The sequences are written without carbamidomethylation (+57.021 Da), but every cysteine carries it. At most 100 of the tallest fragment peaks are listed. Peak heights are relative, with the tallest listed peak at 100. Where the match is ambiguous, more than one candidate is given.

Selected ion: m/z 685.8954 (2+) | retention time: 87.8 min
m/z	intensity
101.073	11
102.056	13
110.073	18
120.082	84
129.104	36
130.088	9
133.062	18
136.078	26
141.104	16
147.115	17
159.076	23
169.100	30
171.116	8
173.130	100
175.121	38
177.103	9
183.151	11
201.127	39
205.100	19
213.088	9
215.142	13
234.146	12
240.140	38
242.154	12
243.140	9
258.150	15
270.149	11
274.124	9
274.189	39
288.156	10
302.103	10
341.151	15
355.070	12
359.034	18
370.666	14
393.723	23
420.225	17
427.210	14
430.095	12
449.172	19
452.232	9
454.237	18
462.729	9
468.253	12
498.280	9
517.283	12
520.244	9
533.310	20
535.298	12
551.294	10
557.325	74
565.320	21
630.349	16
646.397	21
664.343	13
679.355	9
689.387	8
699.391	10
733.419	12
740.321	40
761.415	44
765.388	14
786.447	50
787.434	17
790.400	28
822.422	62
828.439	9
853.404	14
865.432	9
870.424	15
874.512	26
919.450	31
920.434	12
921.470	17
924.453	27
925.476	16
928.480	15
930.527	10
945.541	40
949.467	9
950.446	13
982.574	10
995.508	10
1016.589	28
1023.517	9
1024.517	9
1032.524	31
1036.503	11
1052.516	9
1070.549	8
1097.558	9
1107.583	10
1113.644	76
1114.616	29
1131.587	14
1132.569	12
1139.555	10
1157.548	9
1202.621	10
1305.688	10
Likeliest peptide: TGVPAALDLITSGR, very strong
Mods: none | Chemical formula: C59H103N17O20 | Monoisotopic mass: 1369.7565 Da | Mass error: +14.4 ppm | Share of listed intensity explained: 24% | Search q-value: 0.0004 | Protein's organism: Homo sapiens | Neutral mass: 1369.776 Da | Specificity: one end was not made by the enzyme
Explained peaks:
159.076 b2
175.121 y1
240.140 b3-H2O
258.150 b3
420.225 y4
468.253 PAALD internal
533.310 y5
557.325 y11^2+
646.397 y6
761.415 y7
874.512 y8
945.541 y9
1016.589 y10
1113.644 y11

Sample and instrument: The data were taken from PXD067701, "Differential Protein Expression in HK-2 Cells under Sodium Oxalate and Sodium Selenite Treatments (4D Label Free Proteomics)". Organism: Homo sapiens. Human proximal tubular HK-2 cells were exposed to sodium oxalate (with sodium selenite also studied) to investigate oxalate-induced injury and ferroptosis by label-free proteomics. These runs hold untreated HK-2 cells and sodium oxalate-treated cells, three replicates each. Sample details: strain: HK-2; material: cells; treatment: sodium oxalate. Proteolysis: trypsin. Spectra from Q Exactive, fragmentation method HCD.